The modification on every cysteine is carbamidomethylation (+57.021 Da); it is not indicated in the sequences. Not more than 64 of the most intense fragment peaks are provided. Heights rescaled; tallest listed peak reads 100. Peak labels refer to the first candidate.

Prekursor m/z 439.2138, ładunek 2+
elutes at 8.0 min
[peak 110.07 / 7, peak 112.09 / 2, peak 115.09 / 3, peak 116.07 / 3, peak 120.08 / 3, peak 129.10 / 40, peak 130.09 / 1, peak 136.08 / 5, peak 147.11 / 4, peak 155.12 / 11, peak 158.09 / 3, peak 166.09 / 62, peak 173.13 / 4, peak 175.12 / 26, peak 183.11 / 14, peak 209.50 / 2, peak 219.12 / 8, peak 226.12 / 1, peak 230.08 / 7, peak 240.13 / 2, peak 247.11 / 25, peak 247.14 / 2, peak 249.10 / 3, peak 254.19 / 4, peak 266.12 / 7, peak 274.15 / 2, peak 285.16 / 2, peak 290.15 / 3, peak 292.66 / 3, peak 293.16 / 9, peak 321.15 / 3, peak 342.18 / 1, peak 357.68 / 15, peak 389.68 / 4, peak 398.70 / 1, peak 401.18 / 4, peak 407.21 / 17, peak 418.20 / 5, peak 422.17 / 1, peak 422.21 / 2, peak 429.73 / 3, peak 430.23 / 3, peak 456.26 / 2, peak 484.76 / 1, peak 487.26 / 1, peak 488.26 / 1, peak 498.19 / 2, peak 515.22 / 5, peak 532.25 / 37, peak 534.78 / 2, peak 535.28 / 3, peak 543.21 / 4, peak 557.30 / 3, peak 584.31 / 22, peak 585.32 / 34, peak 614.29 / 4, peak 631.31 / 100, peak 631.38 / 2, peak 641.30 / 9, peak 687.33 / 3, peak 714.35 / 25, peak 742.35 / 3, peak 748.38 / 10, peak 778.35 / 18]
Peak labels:
631.31,y5
532.25,y4
175.12,y1
714.35,y6-CH4SO
247.11,b2
778.35,y6
407.21,parent-CH4SO++
357.68,y6-CH4SO++
183.11,b2-CH4SO
219.12,a2
418.20,y3
515.22,y4-NH3
614.29,y5-NH3
389.68,y6++
401.18,y3-NH3
290.15,y2
158.09,y1-NH3
112.09,Imm-R-NH3
342.18,internal-VNQ
Candidate sequences:
1) VM[Oxidation]VNQDR 99%
Elemental formula: C34H60N12O13S
Mass error: +0.8 ppm
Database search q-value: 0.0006
From protein: Kinesin-like protein KIF21A (KIF21A, Q7Z4S6)
Measured neutral mass: 876.413 Da
Stretches of unproven order: none

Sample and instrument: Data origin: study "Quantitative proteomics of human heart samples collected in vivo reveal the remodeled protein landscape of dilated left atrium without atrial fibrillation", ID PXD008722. The sample under study is from Homo sapiens. Sample conditions: material: right atrium biopsy; clinical group: mitral valve regurgitation; fraction: 1. Digested with trypsin. Precursors were fragmented using HCD; instrument: Q Exactive.